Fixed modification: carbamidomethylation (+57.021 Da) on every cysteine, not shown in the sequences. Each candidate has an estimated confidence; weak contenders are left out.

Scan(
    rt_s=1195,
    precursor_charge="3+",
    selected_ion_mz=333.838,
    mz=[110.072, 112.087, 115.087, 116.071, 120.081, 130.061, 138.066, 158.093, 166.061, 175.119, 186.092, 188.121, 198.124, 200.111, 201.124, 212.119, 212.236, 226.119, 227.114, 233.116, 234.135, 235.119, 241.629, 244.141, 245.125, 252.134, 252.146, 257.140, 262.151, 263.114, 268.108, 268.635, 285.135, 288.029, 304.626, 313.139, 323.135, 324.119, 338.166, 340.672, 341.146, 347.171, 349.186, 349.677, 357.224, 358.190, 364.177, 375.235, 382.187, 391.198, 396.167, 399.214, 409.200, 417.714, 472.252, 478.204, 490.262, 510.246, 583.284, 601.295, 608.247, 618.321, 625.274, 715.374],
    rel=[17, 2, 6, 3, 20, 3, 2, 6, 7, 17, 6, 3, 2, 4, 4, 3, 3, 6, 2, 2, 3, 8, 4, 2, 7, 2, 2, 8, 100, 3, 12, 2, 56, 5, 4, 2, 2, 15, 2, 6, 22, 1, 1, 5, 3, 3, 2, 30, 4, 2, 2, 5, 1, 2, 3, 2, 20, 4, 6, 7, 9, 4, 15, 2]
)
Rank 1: FHPQDLSR - firm, 99%
Chemical formula: C44H66N14O13 | Share of listed intensity explained: 78% | Source protein: Lysine-specific demethylase 7A (KDM7A, Q6ZMT4) | Residues: 816-823
Peaks accounted for: 110.07 = immonium H | 112.09 = immonium R-NH3 | 120.08 = immonium F | 158.09 = y1-NH3 | 175.12 = y1 | 188.12 = y3++ | 198.12 = internal PQ-CO | 201.12 = internal LS | 226.12 = internal PQ | 235.12 = internal HP | 244.14 = y2-H2O | 245.13 = y2-NH3 | 257.14 = a2 | 262.15 = y2 | 285.14 = b2 | 304.63 = b5-NH3++ | 313.14 = b5++ | 341.15 = internal PQD | 349.19 = y6-H2O++ | 349.68 = y6-NH3++ | 357.22 = y3-H2O | 358.19 = y6++ | 364.18 = b3-H2O | 375.24 = y3 | 382.19 = b3 | 417.71 = y7-H2O++ | 472.25 = y4-H2O | 478.20 = internal HPQD | 490.26 = y4 | 510.25 = b4 | 601.30 = y5-NH3 | 608.25 = b5-NH3 | 618.32 = y5 | 625.27 = b5 | 715.37 = y6

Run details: The sample analysed here came from Homo sapiens. Conditions of this sample: strain: U2OS; material: cells; method: Q Exactive HF; fraction: F3. The protein sample was treated with trypsin for digestion. Fragmentation was carried out by HCD.